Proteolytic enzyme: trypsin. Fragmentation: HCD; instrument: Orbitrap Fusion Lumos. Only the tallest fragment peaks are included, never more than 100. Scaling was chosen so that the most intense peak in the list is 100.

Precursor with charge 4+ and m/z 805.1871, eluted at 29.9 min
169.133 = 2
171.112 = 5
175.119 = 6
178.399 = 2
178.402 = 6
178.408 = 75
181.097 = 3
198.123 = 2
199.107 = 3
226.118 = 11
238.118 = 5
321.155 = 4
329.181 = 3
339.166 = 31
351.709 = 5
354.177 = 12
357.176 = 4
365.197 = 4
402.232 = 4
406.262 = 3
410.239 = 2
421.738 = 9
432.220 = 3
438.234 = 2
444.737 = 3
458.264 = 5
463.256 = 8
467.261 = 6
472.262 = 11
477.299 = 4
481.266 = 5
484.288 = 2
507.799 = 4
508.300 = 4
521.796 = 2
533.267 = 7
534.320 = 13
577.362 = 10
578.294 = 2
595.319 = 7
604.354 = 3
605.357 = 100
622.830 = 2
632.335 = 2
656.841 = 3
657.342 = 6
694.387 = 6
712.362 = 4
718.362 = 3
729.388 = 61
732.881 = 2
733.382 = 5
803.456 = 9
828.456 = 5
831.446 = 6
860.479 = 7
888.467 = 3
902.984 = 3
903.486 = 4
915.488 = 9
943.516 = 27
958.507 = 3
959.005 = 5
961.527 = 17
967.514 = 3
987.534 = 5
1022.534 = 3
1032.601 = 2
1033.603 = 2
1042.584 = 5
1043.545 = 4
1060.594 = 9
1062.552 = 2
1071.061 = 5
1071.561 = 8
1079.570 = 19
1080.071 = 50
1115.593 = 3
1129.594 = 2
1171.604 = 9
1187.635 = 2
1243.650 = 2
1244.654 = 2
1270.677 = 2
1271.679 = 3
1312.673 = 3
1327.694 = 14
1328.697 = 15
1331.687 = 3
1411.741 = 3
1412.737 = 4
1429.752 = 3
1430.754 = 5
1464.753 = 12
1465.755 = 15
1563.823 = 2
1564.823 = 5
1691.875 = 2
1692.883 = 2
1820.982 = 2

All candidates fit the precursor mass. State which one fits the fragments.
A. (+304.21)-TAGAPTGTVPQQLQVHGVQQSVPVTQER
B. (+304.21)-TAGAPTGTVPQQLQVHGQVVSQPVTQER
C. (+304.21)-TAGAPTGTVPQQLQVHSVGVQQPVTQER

A fits best. The b and y ions that match come to 26 for A, 23 for B and 21 for C.

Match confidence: secure
Assigned peaks: int. PT-CO (171.112), y1 (175.119), int. PT-H2O (181.097), int. PQ-CO (198.123), int. PT (199.107), int. PQ (226.118), int. VTQ (329.181), int. PQQ (354.177), int. PTGT (357.176), y6²⁺ (365.197), b1 (406.262), y3 (432.220), int. PQQL (467.261), b2 (477.299), y4 (533.267), b3 (534.320), a4 (577.362), int. PQQLQ (595.319), b4 (605.357), y5 (632.335), int. PQQLQV (694.387), y6-NH3 (712.362), y6 (729.388), y13²⁺ (732.881), b6 (803.456), y7 (828.456), b7 (860.479), y16²⁺ (902.984), y16²⁺ iso1 (903.486), y8 (915.488), b8-H2O (943.516), y17-NH3²⁺ (958.507), y17-NH3²⁺ iso1 (959.005), b8 (961.527), y18-NH3²⁺ (1022.534), a9 (1032.601), a9 iso1 (1033.603), b9-H2O (1042.584), y9 (1043.545), b9 (1060.594), y19-NH3²⁺ (1071.061), y19-NH3²⁺ iso1 (1071.561), y19²⁺ (1079.570), y10 (1171.604), y11 (1270.677), y11 iso1 (1271.679), y12 (1327.694), y12 iso1 (1328.697), y13 (1464.753), y13 iso1 (1465.755), y14 (1563.823), y15 (1691.875), y15 iso1 (1692.883)